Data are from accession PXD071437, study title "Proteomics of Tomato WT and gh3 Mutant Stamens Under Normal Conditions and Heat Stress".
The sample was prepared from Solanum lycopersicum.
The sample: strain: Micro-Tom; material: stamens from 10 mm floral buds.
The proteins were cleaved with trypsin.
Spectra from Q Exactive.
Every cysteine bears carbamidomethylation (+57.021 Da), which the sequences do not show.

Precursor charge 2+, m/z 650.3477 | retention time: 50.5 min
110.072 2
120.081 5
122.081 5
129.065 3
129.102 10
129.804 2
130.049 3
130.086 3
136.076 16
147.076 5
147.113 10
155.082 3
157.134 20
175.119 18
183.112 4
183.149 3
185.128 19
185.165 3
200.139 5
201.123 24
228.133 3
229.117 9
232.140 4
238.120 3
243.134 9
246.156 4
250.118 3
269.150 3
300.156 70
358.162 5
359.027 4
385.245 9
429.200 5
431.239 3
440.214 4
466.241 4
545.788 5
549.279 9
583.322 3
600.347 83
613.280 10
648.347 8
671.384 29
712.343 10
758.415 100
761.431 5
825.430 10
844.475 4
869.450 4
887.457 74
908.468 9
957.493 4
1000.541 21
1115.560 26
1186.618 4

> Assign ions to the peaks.
mz,ion
175.119,y1+
246.156,y2+
600.347,y6+
671.384,y7+
758.415,y8+
887.457,y9+
1000.541,y10+
1115.560,y11+
185.128,b2+
300.156,b3+
583.322,y6-NH3+
869.450,y9-H2O+
549.279,y11-H2O++
157.134,a2+
201.123,int(DL-CO)
229.117,int(DL)
243.134,int(LE)
358.162,int(DLE)
429.200,int(ADLE)

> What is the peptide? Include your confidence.
LADLESAPASVAR
How sure: 99%